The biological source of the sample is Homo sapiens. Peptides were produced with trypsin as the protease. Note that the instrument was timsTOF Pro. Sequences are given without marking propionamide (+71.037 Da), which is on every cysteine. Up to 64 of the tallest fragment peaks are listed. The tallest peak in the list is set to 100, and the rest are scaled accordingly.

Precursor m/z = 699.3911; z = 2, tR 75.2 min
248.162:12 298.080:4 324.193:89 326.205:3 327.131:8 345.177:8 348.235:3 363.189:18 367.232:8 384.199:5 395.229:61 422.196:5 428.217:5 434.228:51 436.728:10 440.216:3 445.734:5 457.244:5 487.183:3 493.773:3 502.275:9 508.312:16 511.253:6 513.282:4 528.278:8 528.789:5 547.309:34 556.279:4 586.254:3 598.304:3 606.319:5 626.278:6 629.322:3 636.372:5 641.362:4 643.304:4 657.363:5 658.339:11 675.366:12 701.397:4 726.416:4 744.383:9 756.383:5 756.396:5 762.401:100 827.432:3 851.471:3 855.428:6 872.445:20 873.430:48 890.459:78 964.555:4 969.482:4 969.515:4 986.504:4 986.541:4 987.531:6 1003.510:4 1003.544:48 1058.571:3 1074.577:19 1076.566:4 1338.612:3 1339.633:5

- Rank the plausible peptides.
  * [Gln->pyro-Glu]-QVLALQSQLADTK, very strong

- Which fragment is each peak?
  248.162 y2, 324.193 b3, 345.177 y3-H2O, 363.189 y3, 367.232 a4, 395.229 b4, 428.217 int. QLAD, 434.228 y4, 436.728 y8-H2O^2+, 445.734 y8^2+, 457.244 int. LQSQ, 502.275 y9^2+, 508.312 b5, 528.789 y10-H2O^2+, 547.309 y5, 636.372 b6, 657.363 y6-H2O, 658.339 y6-NH3, 675.366 y6, 744.383 y7-H2O, 762.401 y7, 851.471 b8, 872.445 y8-H2O, 873.430 y8-NH3, 890.459 y8, 964.555 b9, 986.504 y9-NH3, 1003.544 y9, 1074.577 y10

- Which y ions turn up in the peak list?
  y2, y3, y4, y5, y6, y7, y8, y9 and y10.

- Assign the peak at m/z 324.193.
  At m/z 324.193: b3, corresponding to the first 3 residues (QVL), charge 1+.

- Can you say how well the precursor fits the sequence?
  The calculated m/z equals 699.3854; accordingly, the error equals +8.2 ppm.